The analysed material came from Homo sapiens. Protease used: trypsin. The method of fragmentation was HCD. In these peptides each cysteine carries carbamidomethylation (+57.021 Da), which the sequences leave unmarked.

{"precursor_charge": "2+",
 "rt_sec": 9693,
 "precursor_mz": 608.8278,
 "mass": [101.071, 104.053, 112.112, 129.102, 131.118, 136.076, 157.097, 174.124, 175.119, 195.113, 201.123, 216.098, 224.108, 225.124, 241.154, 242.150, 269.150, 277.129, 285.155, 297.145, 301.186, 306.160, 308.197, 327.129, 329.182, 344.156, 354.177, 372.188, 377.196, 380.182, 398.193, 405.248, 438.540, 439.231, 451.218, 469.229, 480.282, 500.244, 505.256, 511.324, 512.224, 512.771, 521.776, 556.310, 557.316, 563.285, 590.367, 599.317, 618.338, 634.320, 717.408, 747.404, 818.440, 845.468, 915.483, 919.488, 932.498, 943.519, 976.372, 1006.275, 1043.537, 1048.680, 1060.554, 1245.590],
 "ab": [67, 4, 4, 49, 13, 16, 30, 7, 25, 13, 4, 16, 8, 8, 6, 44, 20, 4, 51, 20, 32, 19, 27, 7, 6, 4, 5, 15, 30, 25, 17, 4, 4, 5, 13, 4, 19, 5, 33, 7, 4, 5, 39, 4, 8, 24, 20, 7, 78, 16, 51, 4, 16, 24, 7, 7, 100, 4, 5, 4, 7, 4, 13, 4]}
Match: [+43.0058]-LQSQVLQAMR [99%]
Mods: carbamylation on the N-terminus | Elemental formula: C50H89N17O16S | Calculated mass: 1215.6394 Da | Precursor mass error: +1.4 ppm | Intensity explained: 63% | Backbone bonds with an ion: 9 of 9 | Precursor neutral mass: 1215.641 Da
Explained peaks: 101.071 [Q immonium], 104.053 [M immonium], 129.102 [a1], 157.097 [b1], 175.119 [y1], 216.098 [internal QS], 242.150 [internal LQ], 285.155 [b2], 306.160 [y2], 344.156 [internal QSQ], 354.177 [b3-H2O], 372.188 [b3], 377.196 [y3], 500.244 [b4], 505.256 [y4], 521.776 [y9-H2O²⁺], 599.317 [b5], 618.338 [y5], 717.408 [y6], 845.468 [y7], 932.498 [y8], 1043.537 [y9-NH3], 1060.554 [y9]